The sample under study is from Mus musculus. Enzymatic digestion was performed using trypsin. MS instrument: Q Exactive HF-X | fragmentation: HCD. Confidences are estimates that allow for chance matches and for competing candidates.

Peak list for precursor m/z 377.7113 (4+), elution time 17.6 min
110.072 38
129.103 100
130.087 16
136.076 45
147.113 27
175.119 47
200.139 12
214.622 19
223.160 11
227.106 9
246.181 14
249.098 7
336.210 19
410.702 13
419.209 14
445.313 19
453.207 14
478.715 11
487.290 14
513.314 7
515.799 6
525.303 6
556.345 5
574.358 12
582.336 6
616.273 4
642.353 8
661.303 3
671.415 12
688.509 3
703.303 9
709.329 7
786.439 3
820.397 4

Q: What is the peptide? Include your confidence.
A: KTQHQVDPEAKVK, 0.99

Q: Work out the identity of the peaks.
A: {"y1-H2O": 129.103, "imm(H)": 110.072, "y1": 147.113, "y6++": 336.210, "y4": 445.313, "y1-NH3": 130.087, "y2": 246.181, "b7++": 419.209, "b7-NH3++": 410.702, "y6": 671.415, "y5": 574.358, "y4++": 223.160, "internal PEAKV": 525.303, "y5-H2O": 556.345, "b7-NH3": 820.397, "y7": 786.439}

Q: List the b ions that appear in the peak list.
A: b7.

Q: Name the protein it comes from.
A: RING-type E3 ubiquitin-protein ligase PPIL2 (Ppil2, Q9D787), residues 451 to 463.

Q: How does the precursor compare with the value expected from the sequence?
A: The mass error is +0.4 ppm, as the calculated m/z is 377.7111.